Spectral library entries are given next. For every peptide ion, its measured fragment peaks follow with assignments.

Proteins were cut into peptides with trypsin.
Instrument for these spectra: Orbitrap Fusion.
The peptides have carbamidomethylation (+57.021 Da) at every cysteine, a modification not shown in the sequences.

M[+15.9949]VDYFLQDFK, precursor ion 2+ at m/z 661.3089
97.162	4	?
101.071	4	Q immonium
110.072	4	?
110.096	6	?
120.080	43	F immonium
122.081	27	?
127.086	7	?
129.102	17	y1-H2O
130.085	5	y1-NH3
136.075	20	Y immonium
147.112	20	y1
155.081	4	?
155.117	42	?
171.112	6	?
175.117	7	?
183.112	6	b2-CH4SO
219.115	100	a2
219.135	6	?
242.148	5	int LQ
247.110	22	b2
276.171	5	y2-H2O
279.095	15	int DY
294.179	34	y2
357.175	6	int LQD
362.137	14	b3
388.148	4	?
409.206	17	y3
426.166	6	int DYF
520.238	8	y4-NH3
537.267	12	y4
650.344	16	y5
747.566	5	?
766.384	6	?
797.413	6	y6
798.425	6	?
821.441	7	?
960.482	8	y7
1075.495	14	y8
1076.499	15	y8 M+1
Chance of being right: 99%

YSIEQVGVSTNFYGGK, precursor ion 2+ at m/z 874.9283
121.924	7	?
122.081	7	?
129.102	18	y1-H2O
136.075	47	Y immonium
147.112	15	y1
173.128	13	int SI-CO
175.118	11	?
185.092	13	?
197.128	10	?
201.123	14	int SI
204.134	10	y2
215.139	10	int IE-CO
223.108	15	a2
233.091	12	b2-H2O
240.096	11	int EQ-H2O
243.133	10	int IE
251.101	14	b2
258.108	12	int EQ
261.155	43	y3
330.166	11	int SIE
346.175	39	b3-H2O
424.219	22	y4
685.330	15	y6
744.390	14	?
748.405	23	?
786.370	19	y7
1029.499	100	y10
1128.559	41	y11
1239.617	22	?
Chance of being right: 99%

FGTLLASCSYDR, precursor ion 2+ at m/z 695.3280
157.133	8	?
159.092	8	?
173.128	10	?
175.119	66	y1
183.112	11	?
183.149	31	?
185.091	7	?
185.165	15	?
187.071	10	?
187.108	8	?
197.129	12	?
199.108	9	?
199.181	10	?
200.140	13	?
201.123	12	?
205.097	13	b2
211.144	45	?
213.161	9	?
215.139	51	?
217.082	7	?
217.133	11	?
225.123	7	?
227.176	12	?
244.094	9	?
245.129	34	?
254.151	30	?
256.165	8	?
258.145	13	?
268.164	8	?
288.135	33	b3-H2O
306.145	32	b3
310.213	31	?
325.186	9	?
373.225	13	?
557.362	12	?
700.265	13	y5
787.303	51	y6
833.416	44	?
845.457	11	?
846.460	32	?
858.339	100	y7
932.482	63	?
934.472	15	?
945.504	11	?
971.423	80	y8
1016.555	11	?
1031.540	37	?
1032.569	12	?
1084.518	15	y9
Chance of being right: 99%